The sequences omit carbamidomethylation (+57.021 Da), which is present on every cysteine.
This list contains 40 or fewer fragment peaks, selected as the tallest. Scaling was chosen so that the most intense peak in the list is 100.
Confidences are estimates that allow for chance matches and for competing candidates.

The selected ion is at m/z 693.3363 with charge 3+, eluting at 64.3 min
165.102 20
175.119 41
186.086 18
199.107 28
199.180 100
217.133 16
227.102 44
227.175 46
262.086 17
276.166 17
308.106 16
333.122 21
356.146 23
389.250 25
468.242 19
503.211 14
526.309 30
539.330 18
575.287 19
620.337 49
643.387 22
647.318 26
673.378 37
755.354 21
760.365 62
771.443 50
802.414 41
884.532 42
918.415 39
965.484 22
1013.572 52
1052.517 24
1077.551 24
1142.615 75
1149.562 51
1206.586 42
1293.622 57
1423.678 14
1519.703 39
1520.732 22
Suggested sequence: LIANM[+15.9949]PESGPSYEFHLTR, firm
Mass error: -3.3 ppm | Matched intensity: 60% | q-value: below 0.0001 | Measured neutral mass: 2076.987 Da
Peak assignments: y_1 at 175.12, internal AN at 186.09, internal PE-CO at 199.11, a_2 at 199.18, internal PE at 227.10, b_2 at 227.18, internal NM[+15.9949] at 262.09, y_2 at 276.17, internal ANM[+15.9949] at 333.12, y_3 at 389.25, y_4 at 526.31, y_9++ at 575.29, y_11++ at 647.32, y_5 at 673.38, y_13++ at 760.37, y_6 at 802.41, y_7 at 965.48, y_8 at 1052.52, y_9 at 1149.56, y_10 at 1206.59, y_11 at 1293.62, y_13 at 1519.70
Apparently also in the isolation window: FPEEIQQQIVR, 2+, precursor 693.87. Ions: b_4 at 503.21, y_5 at 643.39, y_6 at 771.44, y_7 at 884.53, y_8 at 1013.57, y_9 at 1142.62

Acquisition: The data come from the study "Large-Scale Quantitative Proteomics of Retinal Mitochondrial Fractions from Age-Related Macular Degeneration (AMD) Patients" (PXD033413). The sample under study is from Homo sapiens. The sample: material: retinal pigment epithelium, organelle-enriched fraction; clinical group: early AMD (Minnesota Grading System stage 2). Enzyme used for proteolysis: trypsin. The peptides were measured on Orbitrap Fusion Lumos.